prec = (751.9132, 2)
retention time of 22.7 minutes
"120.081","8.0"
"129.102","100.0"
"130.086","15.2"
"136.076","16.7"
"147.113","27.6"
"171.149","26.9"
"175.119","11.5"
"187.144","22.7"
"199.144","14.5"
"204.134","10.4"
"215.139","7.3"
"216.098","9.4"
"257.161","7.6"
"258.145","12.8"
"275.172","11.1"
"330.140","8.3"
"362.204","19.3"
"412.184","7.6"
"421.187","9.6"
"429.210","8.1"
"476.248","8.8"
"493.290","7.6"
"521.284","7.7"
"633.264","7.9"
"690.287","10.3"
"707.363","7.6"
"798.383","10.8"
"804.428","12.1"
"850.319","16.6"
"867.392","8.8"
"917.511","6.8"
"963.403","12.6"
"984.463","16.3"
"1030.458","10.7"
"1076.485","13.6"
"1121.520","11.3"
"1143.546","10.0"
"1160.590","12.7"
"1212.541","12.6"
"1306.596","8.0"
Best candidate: TLKNEITNLSNAGK [0.99]
Molecular formula: C63H111N19O23
Calculated monoisotopic mass: 1501.8100 Da
Bonds covered: 8 of 13
Source protein: ATP synthase subunit gamma (ATP5C1, A0A8V0XSQ1)
Location: 115-128
Residues whose order the peaks leave open: T1-L2, N4-E5, T7-L9, S10-N11
Peaks accounted for: 129.10 -> y1-H2O; 147.11 -> y1; 187.14 -> a2; 130.09 -> y1-NH3; 258.15 -> y3-NH3; 1160.59 -> y11; 804.43 -> y8; 275.17 -> y3; 204.13 -> y2; 476.25 -> y5; 330.14 -> int SNAG; 429.21 -> int NLSN; 257.16 -> y3-H2O; 215.14 -> b2; 917.51 -> y9

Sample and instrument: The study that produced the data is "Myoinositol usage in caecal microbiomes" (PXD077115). The sample was taken from Gallus gallus. The sample: material: enrichment culture cell pellet from caecal digesta; treatment: 13C-labelled myo-inositol, 1 mM; dose: 1 mM; time: 8 hour incubation; medium: anaerobic minimal medium, 39 °C. Proteins were cut into peptides with trypsin. Run on Q Exactive HF, fragmented with HCD.